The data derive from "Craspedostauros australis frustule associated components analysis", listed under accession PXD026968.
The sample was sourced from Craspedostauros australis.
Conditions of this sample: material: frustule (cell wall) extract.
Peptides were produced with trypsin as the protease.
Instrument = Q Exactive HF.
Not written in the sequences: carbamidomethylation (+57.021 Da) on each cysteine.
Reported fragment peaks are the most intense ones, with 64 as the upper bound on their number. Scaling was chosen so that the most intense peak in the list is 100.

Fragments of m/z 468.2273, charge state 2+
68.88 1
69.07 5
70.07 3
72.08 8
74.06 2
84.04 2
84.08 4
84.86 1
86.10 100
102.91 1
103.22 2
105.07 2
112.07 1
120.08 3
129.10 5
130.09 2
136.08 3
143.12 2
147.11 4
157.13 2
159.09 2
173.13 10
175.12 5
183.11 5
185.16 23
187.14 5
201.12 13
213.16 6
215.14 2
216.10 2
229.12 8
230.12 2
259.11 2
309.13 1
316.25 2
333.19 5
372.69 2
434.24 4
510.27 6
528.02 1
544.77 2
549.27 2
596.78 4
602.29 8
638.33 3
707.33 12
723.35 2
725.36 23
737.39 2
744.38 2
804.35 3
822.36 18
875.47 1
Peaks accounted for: 86.10 -> imm L/I | 822.36 -> y7 | 201.12 -> a2 | 707.33 -> y6 | 229.12 -> b2 | 333.19 -> y2 | 129.10 -> y1-H2O | 434.24 -> y3 | 147.11 -> y1 | 84.08 -> imm K-NH3 | 804.35 -> y7-H2O | 549.27 -> y4 | 130.09 -> y1-NH3 | 159.09 -> imm W | 74.06 -> imm T
First choice: IDGTDTWK
ID confidence: 0.99
Formula: C41H62N10O15 | Cleavages seen: 6 of 7 | Source protein: Acetohydroxy-acid reductoisomerase (CAUS1442_LOCUS5888, A0A7R9WS80) | Position in protein: 30-37 | Observed mass: 934.440 Da | Residues whose order the peaks leave open: G3-T4